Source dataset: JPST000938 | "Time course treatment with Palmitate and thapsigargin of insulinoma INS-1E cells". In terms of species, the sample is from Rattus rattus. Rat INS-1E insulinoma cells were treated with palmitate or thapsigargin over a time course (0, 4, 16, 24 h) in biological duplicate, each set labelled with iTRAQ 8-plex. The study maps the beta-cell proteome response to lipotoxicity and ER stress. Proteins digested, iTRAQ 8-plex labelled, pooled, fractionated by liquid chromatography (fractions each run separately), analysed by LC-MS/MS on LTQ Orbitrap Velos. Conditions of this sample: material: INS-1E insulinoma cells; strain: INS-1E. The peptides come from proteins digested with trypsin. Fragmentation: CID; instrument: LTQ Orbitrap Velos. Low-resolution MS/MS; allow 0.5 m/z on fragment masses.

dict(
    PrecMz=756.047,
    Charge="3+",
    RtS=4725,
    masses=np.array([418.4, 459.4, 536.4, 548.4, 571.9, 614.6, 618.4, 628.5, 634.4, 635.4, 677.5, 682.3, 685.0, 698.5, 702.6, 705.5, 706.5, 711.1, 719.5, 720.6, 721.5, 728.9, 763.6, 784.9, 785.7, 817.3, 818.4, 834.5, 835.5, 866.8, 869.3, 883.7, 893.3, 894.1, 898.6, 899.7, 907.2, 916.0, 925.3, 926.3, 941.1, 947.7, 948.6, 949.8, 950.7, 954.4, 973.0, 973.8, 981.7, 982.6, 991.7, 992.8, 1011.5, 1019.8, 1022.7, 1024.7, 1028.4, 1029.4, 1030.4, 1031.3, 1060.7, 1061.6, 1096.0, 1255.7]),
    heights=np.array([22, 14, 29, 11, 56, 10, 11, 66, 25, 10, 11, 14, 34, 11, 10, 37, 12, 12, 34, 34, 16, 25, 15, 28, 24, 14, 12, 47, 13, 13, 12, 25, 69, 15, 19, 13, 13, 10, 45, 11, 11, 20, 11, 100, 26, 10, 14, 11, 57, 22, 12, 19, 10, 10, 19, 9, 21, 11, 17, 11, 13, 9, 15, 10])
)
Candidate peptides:
* (itraq8)-LSEEASQALIEAYVNM(ox)R + a sodium ion in place of a proton (+21.982 Da) (site open), 40%
* none of these, 60%
Precursor neutral mass: 2265.119 Da
Fragment matches:
418.4	b_1
571.9	b_8(2+)
628.5	b_9(2+)
634.4	b_3
635.4	b_3 M+1
685.0	b_10(2+)
698.5	y_5
784.9	b_12(2+)
817.3	y_14(2+)
866.8	b_13(2+)
898.6	y_7
899.7	y_7 M+1
907.2	b_14-H2O(2+)
916.0	b_14(2+) or y_16-H2O(2+)
925.3	y_16(2+)
973.0	b_15(2+)
1011.5	y_8
1255.7	b_9